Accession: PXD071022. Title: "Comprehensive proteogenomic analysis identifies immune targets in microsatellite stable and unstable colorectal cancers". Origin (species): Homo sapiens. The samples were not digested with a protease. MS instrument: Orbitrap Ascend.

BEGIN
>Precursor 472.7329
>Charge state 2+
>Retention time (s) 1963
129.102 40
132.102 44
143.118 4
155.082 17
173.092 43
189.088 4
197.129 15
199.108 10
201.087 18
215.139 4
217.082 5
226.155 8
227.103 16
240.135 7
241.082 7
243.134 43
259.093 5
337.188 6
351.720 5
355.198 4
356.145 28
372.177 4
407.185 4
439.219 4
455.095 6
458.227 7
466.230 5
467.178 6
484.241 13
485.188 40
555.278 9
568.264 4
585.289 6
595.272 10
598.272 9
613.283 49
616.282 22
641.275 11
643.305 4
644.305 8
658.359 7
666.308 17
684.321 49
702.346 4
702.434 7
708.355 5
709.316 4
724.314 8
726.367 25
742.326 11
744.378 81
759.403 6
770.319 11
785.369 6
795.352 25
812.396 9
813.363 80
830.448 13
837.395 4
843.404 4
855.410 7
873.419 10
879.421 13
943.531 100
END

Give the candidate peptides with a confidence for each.
* AEKPEEEL (99%)

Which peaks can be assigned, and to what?
132.10 → y(1)
173.09 → a(2)
199.11 → internal PE-CO
201.09 → b(2)
226.16 → internal KP
227.10 → internal PE
241.08 → internal EE-H2O
243.13 → y(2)-H2O
259.09 → internal EE
337.19 → internal EKP-H2O
355.20 → internal EKP
356.15 → internal PEE
372.18 → y(3)-H2O
407.19 → b(7)^2+
484.24 → internal EKPE
485.19 → internal PEEE
555.28 → b(5)
598.27 → y(5)-H2O
616.28 → y(5)
666.31 → b(6)-H2O
684.32 → b(6)
726.37 → y(6)-H2O
744.38 → y(6)
785.37 → a(7)
795.35 → b(7)-H2O
813.36 → b(7)
855.41 → y(7)-H2O
873.42 → y(7)

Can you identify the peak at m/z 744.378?
Assignment for m/z 744.378: y(6), i.e. the last 6 residues (KPEEEL), charge 1+.

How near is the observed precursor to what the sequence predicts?
The calculated value is m/z 472.7322, and the resulting error is +1.5 ppm.

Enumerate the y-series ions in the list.
y1, y5, y6 and y7.

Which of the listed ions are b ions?
b2, b5, b6 and b7.